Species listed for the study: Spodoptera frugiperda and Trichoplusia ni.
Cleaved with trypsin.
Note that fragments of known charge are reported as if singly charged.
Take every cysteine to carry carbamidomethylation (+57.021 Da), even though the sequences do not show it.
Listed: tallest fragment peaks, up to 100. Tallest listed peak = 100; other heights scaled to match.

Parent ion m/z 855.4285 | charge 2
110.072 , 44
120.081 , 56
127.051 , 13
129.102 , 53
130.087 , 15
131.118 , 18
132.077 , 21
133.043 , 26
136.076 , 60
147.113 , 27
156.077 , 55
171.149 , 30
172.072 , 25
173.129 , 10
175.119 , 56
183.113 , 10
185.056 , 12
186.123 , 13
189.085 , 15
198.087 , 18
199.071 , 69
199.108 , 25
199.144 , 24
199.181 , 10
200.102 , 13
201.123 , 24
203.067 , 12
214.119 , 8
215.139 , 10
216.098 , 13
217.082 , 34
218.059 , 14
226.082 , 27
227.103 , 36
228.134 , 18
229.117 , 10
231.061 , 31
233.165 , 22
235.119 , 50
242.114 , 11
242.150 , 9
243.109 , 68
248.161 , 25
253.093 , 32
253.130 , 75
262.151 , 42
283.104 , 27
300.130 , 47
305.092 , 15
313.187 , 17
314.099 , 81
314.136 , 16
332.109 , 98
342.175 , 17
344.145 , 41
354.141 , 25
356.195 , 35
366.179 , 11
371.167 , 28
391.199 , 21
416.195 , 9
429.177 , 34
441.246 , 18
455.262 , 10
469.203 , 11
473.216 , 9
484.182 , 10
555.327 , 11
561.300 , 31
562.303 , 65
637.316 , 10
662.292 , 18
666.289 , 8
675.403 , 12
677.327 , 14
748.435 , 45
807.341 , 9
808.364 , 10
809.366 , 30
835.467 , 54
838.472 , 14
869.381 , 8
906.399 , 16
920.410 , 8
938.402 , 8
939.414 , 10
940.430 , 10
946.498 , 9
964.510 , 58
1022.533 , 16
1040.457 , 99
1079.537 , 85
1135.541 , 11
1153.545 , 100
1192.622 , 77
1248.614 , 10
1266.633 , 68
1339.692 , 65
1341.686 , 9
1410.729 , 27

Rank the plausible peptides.
GNQAFLDESPYSIIR (99%)

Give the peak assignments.
175.119 is y1 | 748.435 is y6 | 835.467 is y7 | 964.510 is y8 | 1079.537 is y9 | 1192.622 is y10 | 1339.692 is y11 | 1410.729 is y12 | 172.072 is b2 | 300.130 is b3 | 371.167 is b4 | 946.498 is y8-H2O | 283.104 is b3-NH3 | 354.141 is b4-NH3 | 314.099 is internal DES-H2O | 314.136 is internal ESP | 332.109 is internal DES | 120.081 is Imm-F | 136.076 is Imm-Y

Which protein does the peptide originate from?
Carboxylic ester hydrolase (SFRICE025689.2, A0A2H1WXB4, Spodoptera frugiperda), residues 300 to 314 (other genes whose proteins hold it: 1).

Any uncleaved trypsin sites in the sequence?
There are none.